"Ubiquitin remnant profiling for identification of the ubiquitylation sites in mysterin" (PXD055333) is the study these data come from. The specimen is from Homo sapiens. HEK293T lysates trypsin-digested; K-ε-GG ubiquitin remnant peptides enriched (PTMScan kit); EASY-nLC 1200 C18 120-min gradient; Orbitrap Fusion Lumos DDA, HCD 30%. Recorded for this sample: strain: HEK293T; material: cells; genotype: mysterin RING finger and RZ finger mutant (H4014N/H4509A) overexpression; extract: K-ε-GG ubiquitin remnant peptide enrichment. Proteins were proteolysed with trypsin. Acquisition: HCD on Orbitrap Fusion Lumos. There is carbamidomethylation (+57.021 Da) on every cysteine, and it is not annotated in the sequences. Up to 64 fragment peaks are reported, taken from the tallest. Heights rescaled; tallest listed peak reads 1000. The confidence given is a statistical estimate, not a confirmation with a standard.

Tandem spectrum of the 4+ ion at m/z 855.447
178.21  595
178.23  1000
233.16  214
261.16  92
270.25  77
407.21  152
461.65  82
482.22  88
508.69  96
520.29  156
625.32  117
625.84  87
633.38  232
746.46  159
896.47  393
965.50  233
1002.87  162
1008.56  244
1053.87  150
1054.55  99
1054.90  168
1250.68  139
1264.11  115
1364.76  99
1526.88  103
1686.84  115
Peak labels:
y3 407.21
y4 520.29
y5 633.38
y6 746.46
y8 1008.56
y9 1250.68
y9++ 625.84
y12 1686.84
b2 261.16
b8 896.47
b11++ 625.32
a2 233.16
Best hit: FLAQLHGEPQQELLQCYLK[GG]DFILLTMR (0.90)
Mods: a diglycine remnant of ubiquitin on K19
Cleavages seen: 10 of 26
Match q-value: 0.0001